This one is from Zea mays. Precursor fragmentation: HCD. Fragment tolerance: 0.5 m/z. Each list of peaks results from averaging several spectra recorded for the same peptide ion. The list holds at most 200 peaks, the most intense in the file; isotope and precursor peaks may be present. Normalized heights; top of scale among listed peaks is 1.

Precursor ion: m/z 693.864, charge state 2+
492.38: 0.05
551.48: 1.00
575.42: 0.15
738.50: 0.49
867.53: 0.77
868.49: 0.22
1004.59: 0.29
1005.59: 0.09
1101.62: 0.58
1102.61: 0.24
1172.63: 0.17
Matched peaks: 551.48 is y9++ | 867.53 is y7 | 1101.62 is y9 | 738.50 is y6 | 1004.59 is y8 | 1102.61 is y9 isotope | 868.49 is y7 isotope | 1172.63 is y10 | 575.42 is y5 | 1005.59 is y8 isotope | 492.38 is a5
Match: TLAPHEYIGMVR, very high, 99%
Formula: C62H99N17O17S | Intensity explained: 100% | Cleavages seen: 6 of 11